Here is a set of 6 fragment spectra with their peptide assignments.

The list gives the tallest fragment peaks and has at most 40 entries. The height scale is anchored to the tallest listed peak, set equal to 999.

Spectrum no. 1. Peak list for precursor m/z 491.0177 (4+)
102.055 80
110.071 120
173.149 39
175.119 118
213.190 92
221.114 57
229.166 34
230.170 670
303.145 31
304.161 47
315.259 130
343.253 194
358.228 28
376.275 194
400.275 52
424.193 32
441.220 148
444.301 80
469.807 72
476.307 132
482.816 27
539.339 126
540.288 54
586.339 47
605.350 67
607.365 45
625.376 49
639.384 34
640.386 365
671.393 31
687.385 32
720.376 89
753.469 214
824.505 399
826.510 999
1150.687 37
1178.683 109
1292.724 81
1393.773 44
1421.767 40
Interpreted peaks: y1 +R = 175.119; y2 +E = 304.161; y3 +H = 441.220; y3^2 = 221.114; y4 +V = 540.288; b2 +(tmt)-FV = 476.307; b3 +E = 605.350; b4 +D = 720.376; b6 +TK(tmt) = 1178.683; b7 +N = 1292.724; b8 +E = 1421.767; y3-17 = 424.193; a6 = 1150.687; a8 = 1393.773; immonium E = 102.055; immonium H = 110.071; whole tag = 230.170
Proposed peptide: (tmt)-FVEDTK(tmt)NEVHER [0.99]
Explained intensity: 37%

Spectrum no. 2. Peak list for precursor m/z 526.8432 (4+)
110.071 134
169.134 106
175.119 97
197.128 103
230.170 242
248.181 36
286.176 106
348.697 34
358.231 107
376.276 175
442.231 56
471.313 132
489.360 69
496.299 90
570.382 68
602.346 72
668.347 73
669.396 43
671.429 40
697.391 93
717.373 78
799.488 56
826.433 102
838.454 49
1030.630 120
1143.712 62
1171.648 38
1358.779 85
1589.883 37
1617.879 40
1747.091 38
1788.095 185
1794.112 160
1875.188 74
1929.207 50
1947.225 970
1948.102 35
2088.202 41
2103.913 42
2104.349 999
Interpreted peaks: y1 +K(tmt) = 376.276; b6 = 1030.630; b7 +I = 1143.712; prec = 2104.349; whole tag = 230.170
Proposed peptide: (tmt)-SK(tmt)GGIEIVK(tmt)EK(tmt) [0.85]
Explained intensity: 31%

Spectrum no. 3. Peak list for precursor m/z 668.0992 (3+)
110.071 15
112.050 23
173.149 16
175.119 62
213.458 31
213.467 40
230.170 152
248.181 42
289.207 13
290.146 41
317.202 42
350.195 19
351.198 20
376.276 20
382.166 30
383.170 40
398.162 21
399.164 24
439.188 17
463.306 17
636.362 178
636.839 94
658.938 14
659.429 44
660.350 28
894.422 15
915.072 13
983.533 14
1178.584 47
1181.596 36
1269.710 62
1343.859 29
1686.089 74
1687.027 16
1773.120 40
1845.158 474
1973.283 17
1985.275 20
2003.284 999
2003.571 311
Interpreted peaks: y1 +K(tmt) = 376.276; y2 +S = 463.306; y4 +PV = 659.429; y9 = 1686.089; b1 +(tmt)-S = 317.202; b6 = 1343.859; a1 = 289.207; whole tag = 230.170
Proposed peptide: (tmt)-SPSQK(tmt)K(tmt)PVSK(tmt) [0.90]
Explained intensity: 12%

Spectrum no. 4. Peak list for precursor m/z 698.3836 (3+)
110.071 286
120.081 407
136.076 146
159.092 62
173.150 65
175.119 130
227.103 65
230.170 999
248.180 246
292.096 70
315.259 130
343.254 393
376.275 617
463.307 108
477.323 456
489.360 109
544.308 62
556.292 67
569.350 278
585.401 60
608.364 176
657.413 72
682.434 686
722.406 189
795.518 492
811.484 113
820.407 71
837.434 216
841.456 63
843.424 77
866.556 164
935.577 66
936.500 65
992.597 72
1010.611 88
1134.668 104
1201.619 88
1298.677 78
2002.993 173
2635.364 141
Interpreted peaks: y1 +K(tmt) = 376.275; y2 +T = 477.323; y3 +M = 608.364; y4 +N = 722.406; y5 +D = 837.434; y6 +V = 936.500; b1 +(tmt)-I = 343.254; b3 +PE = 569.350; b4 +L = 682.434; b5 +L = 795.518; b6 +A = 866.556; b8 +SG = 1010.611; y5-17 = 820.407; b7-18 = 935.577; b8-18 = 992.597; a1 = 315.259; int PE = 227.103; int SGM(ox) = 292.096; whole tag = 230.170
Proposed peptide: (tmt)-IPELLASGM(ox)VDNMTK(tmt) [0.99]
Explained intensity: 67%

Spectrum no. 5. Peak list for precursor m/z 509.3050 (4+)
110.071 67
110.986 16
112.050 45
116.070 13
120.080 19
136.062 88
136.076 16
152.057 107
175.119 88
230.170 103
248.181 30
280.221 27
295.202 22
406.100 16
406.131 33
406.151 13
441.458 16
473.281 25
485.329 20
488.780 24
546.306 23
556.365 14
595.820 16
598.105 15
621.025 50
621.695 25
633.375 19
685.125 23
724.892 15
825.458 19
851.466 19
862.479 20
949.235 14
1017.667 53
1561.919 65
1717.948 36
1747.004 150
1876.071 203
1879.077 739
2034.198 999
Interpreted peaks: y1 +R = 175.119; y4 +ANI = 473.281; b4^2 = 488.780; b7 +VK(tmt)E = 1561.919; b9 +AN = 1747.004; prec = 2034.198; whole tag = 230.170
Proposed peptide: (tmt)-K(tmt)MEEVK(tmt)EANIR [0.90]
Explained intensity: 44%

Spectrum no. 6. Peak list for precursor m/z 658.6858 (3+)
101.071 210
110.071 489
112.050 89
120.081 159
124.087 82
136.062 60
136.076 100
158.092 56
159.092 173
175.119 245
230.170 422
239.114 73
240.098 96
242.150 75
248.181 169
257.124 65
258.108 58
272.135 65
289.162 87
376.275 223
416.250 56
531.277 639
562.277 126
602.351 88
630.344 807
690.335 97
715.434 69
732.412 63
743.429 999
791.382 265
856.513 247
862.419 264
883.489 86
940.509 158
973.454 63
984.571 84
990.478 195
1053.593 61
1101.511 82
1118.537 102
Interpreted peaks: y1 +R = 175.119; y2 +N = 289.162; y4 +C(cam)L = 562.277; y5 +Q = 690.335; y6 +T = 791.382; y7 +A = 862.419; y8 +Q = 990.478; y9 +Q = 1118.537; b1 +(tmt)-W = 416.250; b2 +D = 531.277; b3 +V = 630.344; b4 +L = 743.429; b5 +I = 856.513; b6 +Q = 984.571; y1-17 = 158.092; y2-17 = 272.135; y8-17 = 973.454; y9-17 = 1101.511; a3 = 602.351; a4 = 715.434; int IQ = 242.150; int QQ = 257.124; immonium Q = 101.071; immonium W = 159.092; whole tag = 230.170
Proposed peptide: (tmt)-WDVLIQQATQC(cam)LNR [0.99]
Explained intensity: 74%

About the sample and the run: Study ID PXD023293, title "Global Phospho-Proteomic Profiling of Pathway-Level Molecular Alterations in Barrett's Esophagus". The origin of the sample is Homo sapiens. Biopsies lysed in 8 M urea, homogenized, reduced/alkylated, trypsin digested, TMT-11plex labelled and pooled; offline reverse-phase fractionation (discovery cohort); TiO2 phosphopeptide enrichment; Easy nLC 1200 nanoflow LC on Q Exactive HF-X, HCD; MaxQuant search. Protease: trypsin. Spectrometer: Q Exactive HF-X. Multiply charged fragments may be listed at their singly charged m/z, since the data were charge-deconvoluted.